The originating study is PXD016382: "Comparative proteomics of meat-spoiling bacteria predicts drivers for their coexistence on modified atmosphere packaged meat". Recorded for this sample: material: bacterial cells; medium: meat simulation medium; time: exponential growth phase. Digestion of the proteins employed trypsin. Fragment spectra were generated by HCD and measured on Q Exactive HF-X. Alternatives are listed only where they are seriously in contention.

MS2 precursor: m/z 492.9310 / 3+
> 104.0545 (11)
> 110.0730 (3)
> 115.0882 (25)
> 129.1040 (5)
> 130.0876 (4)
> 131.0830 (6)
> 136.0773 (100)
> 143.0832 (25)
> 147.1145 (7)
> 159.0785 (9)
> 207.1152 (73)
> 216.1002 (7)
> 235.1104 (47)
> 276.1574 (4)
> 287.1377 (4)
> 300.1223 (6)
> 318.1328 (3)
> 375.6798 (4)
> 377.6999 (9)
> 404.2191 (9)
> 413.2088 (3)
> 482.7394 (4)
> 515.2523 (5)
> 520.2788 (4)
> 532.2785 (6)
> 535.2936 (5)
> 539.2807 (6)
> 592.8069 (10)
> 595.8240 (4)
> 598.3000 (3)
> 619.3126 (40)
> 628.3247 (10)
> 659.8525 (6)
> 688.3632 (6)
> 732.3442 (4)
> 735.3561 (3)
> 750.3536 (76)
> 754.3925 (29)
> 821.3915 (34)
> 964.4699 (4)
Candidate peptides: {"TGGAILTQHAENHK": 0.90}
Mods: none; Elemental formula: C62H101N21O21; Mass error: +15.6 ppm; Matched intensity: 13%; Bond coverage: 9 of 13; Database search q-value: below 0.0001; From protein: Phosphoglucosamine mutase (glmM, A0AB35FY49); Organism: Leuconostoc gelidum; Order taken from the database: T7-Q8, A10-H13
Peak annotations:
immonium H	110.0730
y1-H2O	129.1040
y1-NH3	130.0876
a2	131.0830
y1	147.1145
b2	159.0785
b3	216.1002
b4	287.1377
y8²⁺	482.7394
y9²⁺	539.2807
y10²⁺	595.8240
y5	598.3000
y12²⁺	659.8525
y13²⁺	688.3632
y6	735.3561
y8	964.4699